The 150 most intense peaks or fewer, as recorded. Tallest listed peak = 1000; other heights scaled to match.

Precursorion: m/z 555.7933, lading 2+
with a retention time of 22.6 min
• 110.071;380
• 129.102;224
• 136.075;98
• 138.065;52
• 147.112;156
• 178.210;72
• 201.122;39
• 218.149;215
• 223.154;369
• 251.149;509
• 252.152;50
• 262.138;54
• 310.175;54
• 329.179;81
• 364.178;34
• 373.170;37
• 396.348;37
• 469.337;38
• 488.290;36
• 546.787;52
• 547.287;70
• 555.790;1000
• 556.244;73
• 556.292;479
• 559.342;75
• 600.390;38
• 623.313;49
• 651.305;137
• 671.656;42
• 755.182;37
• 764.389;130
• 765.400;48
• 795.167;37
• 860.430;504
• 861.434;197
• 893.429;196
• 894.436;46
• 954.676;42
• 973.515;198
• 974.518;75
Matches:
1. HLGEDVLEAK | 0.99
Mods: none
Calculated monoisotopic mass: 1109.5717 Da
Share of listed intensity explained: 86%
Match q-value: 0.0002
Organism: Mycolicibacterium smegmatis
Explained peaks:
147.112: y1
218.149: y2
559.342: y5
860.430: y8
973.515: y9
251.149: b2
651.305: b6
764.389: b7
893.429: b8
129.102: y1-18
201.122: y2-17
329.179: y3-18
223.154: a2
623.313: a6
546.787: parent-18^2
555.790: parent^2
110.071: H immonium
252.152: b2 isotope
547.287: parent-18^2 isotope
556.292: parent^2 isotope
861.434: y8 isotope
894.436: b8 isotope
974.518: y9 isotope

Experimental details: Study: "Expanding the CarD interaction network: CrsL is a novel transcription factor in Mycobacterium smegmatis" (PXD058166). The biological source of the sample is Mycolicibacterium smegmatis. The sample: material: cells; genotype: CarD-FLAG; treatment: anhydrotetracycline induction; dose: 1 ng/mL anhydrotetracycline; time: stationary phase (24 h); medium: Middlebrook 7H9 with 0.2% glycerol and 0.05% Tween 80; extract: anti-FLAG immunoprecipitation eluate. Proteolysis: trypsin. Instrument: Orbitrap Fusion Lumos; fragmentation: HCD.